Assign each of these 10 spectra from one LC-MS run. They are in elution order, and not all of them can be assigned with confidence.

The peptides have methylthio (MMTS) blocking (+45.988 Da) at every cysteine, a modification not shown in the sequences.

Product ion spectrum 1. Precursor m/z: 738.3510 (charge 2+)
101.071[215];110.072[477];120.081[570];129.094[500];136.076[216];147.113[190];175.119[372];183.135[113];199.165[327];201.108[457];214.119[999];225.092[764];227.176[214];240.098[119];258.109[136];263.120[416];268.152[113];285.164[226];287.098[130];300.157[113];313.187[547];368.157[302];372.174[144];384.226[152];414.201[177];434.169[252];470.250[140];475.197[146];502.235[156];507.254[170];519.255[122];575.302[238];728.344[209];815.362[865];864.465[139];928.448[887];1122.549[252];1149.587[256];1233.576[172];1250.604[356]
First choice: FDGNILSEEGHTR picked at isotope +1
Reliability: 99%
Formula: C62H95N19O23
Interpreted peaks: y1 at 175.119 | y4 at 470.250 | y6 at 728.344 | y7 at 815.362 | y8 at 928.448 | b4 at 434.169 | int. DGN at 287.098 | imm H at 110.072 | imm F at 120.081

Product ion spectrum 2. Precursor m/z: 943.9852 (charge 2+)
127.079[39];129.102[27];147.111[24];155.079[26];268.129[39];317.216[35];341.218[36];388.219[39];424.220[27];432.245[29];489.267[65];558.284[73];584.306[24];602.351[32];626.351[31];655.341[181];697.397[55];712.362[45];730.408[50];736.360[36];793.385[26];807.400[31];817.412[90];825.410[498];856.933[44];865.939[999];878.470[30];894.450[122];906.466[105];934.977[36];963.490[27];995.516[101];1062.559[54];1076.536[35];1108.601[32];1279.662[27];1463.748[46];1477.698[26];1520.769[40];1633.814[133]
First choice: VGPP(ox)GPSGNIGLP(ox)GPP(ox)GPSGK
Reliability: 75%
Alternative assignments: none of these 25%
Interpreted peaks: y1 at 147.111 | y4 at 388.219 | y6 at 558.284 | y7 at 655.341 | y8 at 712.362 | y9 at 825.410 | y11 at 995.516 | y12 at 1108.601 | y14 at 1279.662 | y16 at 1463.748 | y17 at 1520.769 | y18 at 1633.814 | y18++ at 817.412 | y19++ at 865.939 | y20++ at 894.450 | b5 at 424.220 | b12 at 1062.559 | y9-H2O at 807.400 | y19-H2O++ at 856.933 | a2 at 129.102 | p-H2O++ at 934.977 | int. GPP(ox) at 268.129

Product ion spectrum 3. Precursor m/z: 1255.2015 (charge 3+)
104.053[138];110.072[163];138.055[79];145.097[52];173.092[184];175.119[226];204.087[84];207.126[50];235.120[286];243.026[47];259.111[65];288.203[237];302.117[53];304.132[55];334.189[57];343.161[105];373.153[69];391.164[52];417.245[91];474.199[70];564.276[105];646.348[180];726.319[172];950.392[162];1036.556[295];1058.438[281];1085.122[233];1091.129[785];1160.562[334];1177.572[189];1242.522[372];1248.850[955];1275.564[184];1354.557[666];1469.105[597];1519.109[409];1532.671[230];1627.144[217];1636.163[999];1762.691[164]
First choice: TAMSTPHVTEPMHAENEHDDEQDENAAEASAELR picked at isotope +1
Reliability: 90%
Formula: C151H232N46O63S2
Interpreted peaks: y1 at 175.119 | y2 at 288.203 | y3 at 417.245 | y6 at 646.348 | y11 at 1160.562 | y12 at 1275.564 | y14 at 1532.671 | y17++ at 950.392 | y24++ at 1354.557 | y27++ at 1519.109 | y29++ at 1636.163 | b2 at 173.092 | b3 at 304.132 | b4 at 391.164 | b7 at 726.319 | b19++ at 1058.438 | b4-H2O at 373.153 | b5-H2O at 474.199 | a2 at 145.097 | p-H2O+++ at 1248.850 | int. PH at 235.120 | int. PHV at 334.189 | int. AAEA at 343.161 | int. PHVTE at 564.276 | imm M at 104.053 | imm H at 110.072

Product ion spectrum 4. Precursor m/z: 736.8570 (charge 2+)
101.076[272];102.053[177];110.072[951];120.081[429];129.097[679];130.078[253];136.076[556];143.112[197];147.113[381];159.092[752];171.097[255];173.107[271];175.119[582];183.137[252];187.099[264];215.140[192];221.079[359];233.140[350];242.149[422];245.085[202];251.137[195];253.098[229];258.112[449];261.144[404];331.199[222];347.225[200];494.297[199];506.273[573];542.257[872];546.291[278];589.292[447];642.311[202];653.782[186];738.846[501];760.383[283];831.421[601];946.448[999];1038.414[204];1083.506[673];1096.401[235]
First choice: TSSLHDAVDELER picked at isotope +1
Reliability: 99%
Formula: C60H98N18O25
Interpreted peaks: y1 at 175.119 | y4 at 546.291 | y6 at 760.383 | y7 at 831.421 | y8 at 946.448 | y9 at 1083.506 | y9++ at 542.257 | y11++ at 642.311 | imm H at 110.072

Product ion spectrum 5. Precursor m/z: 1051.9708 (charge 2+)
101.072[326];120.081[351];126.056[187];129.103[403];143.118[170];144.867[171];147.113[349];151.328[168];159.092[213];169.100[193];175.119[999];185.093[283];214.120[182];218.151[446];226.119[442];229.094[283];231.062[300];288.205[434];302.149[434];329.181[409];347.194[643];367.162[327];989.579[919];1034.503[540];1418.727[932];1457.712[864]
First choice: DDANNDPQWSEEQLIEAK picked at isotope +1
Reliability: 90%
Formula: C88H132N24O36
Interpreted peaks: y1 at 147.113 | y2 at 218.151 | y3 at 347.194 | b2 at 231.062 | y1-H2O at 129.103 | y3-H2O at 329.181 | imm Q at 101.072 | imm W at 159.092

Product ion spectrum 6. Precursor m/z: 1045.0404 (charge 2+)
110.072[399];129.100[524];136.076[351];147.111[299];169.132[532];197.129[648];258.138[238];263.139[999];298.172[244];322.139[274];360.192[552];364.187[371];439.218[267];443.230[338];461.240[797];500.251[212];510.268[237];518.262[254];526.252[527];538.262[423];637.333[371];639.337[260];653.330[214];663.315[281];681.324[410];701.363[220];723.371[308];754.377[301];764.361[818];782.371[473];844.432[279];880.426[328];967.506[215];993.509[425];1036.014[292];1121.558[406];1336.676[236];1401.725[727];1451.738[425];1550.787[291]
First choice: TALDHVDQLQSQLLSYEK picked at isotope +1
Reliability: 99%
Formula: C91H146N24O32
Interpreted peaks: y1 at 147.111 | y3 at 439.218 | y4 at 526.252 | y5 at 639.337 | y8 at 967.506 | y12 at 1451.738 | y13 at 1550.787 | y14++ at 844.432 | b5 at 538.262 | b6 at 637.333 | b8 at 880.426 | b9 at 993.509 | b10 at 1121.558 | a5 at 510.268 | p-NH3++ at 1036.014 | int. LSY at 364.187 | imm H at 110.072 | imm Y at 136.076

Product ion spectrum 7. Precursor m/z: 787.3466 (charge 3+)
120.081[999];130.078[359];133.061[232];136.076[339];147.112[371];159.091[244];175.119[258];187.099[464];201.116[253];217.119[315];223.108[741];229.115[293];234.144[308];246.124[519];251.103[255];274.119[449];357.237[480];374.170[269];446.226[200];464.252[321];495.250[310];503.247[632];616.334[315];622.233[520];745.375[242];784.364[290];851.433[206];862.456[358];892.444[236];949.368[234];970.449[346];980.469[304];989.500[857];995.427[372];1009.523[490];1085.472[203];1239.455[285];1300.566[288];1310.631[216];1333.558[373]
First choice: SYCFSGHNVDTLPFEIGPDSK picked at isotope +1
Reliability: 80%
Alternative assignments: SYCFSGHN(deam)VDTLPFEIGPDSK 5%
Interpreted peaks for the first candidate: y1 at 147.112 | y2 at 234.144 | y4 at 446.226 | y5 at 503.247 | y6 at 616.334 | y7 at 745.375 | y8 at 892.444 | y9 at 989.500 | y9++ at 495.250 | y18++ at 980.469 | b2 at 251.103 | y2-NH3 at 217.119 | b11-H2O at 1239.455 | a2 at 223.108 | int. PFE at 374.170 | imm F at 120.081 | imm Y at 136.076

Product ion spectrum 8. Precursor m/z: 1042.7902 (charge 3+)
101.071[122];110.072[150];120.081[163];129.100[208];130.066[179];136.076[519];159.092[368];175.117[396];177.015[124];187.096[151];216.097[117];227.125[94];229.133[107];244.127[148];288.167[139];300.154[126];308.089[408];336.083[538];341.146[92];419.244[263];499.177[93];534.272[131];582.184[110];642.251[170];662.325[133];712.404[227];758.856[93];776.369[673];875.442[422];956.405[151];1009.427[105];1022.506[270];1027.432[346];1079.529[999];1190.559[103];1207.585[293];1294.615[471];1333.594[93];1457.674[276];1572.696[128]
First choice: CWYTLDKAPENWDYSQGFVNQDMIR picked at isotope +1
Reliability: 90%
Alternative assignments: CWYTLDKAPEN(deam)WDYSQGFVNQDMIR 5%
Formula: C139H197N35O42S3
Interpreted peaks for the first candidate: y1 at 175.117 | y3 at 419.244 | y4 at 534.272 | y5 at 662.325 | y6 at 776.369 | y7 at 875.442 | y8 at 1022.506 | y9 at 1079.529 | y10 at 1207.585 | y11 at 1294.615 | y12 at 1457.674 | y13 at 1572.696 | b2 at 336.083 | b7 at 956.405 | b8 at 1027.432 | y10-NH3 at 1190.559 | b4-H2O at 582.184 | b8-H2O at 1009.427 | a2 at 308.089 | int. SQ at 216.097 | int. DK at 244.127 | int. PEN at 341.146 | int. PENWD at 642.251 | imm Q at 101.071 | imm F at 120.081 | imm Y at 136.076 | imm W at 159.092

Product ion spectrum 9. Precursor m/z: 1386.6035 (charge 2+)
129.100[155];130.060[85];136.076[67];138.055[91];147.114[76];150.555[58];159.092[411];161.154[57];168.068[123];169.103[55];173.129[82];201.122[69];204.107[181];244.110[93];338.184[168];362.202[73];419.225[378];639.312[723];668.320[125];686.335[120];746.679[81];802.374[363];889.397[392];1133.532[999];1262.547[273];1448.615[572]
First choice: VGWSLDSCSTQLGEEPFSYGYGGTGK picked at isotope +1
Reliability: 90%
Formula: C121H175N29O42S2
Interpreted peaks: y1 at 147.114 | y4 at 362.202 | y5 at 419.225 | y7 at 639.312 | y8 at 802.374 | y9 at 889.397 | y11 at 1133.532 | y12 at 1262.547 | y14 at 1448.615 | a2 at 129.100 | int. SL-CO at 173.129 | int. SL at 201.122 | int. GW at 244.110 | imm Y at 136.076 | imm W at 159.092

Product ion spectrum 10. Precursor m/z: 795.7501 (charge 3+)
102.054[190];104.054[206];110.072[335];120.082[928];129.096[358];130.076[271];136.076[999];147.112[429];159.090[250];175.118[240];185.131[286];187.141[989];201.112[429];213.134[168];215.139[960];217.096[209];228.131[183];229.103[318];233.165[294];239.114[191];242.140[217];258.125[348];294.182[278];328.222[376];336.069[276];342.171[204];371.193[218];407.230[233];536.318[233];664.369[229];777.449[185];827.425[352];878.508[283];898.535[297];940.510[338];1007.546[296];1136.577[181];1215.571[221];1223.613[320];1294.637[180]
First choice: TLIVNNLSYAASEETLQELFK picked at isotope +2
Reliability: 50%
Alternative assignments: TLIVN(deam)NLSYAASEETLQELFK picked at isotope +1 25%; TLIVNN(deam)LSYAASEETLQELFK picked at isotope +1 20%
Interpreted peaks for the first candidate: y1 at 147.112 | y2 at 294.182 | y4 at 536.318 | y5 at 664.369 | y6 at 777.449 | y7 at 878.508 | y8 at 1007.546 | y9 at 1136.577 | y10 at 1223.613 | y11 at 1294.637 | b2 at 215.139 | b3 at 328.222 | a2 at 187.141 | int. LQE at 371.193 | imm E at 102.054 | imm F at 120.082 | imm Y at 136.076

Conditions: This sample is of Gallus gallus origin. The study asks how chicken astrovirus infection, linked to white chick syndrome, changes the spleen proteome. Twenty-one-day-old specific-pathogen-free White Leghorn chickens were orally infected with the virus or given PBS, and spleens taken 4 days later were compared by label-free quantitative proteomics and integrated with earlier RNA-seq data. Recorded for this sample: strain: specific-pathogen-free White Leghorn; material: spleen; time: 4 days post-infection. The proteins had been digested by trypsin. What were the spectra measured on? Q Exactive.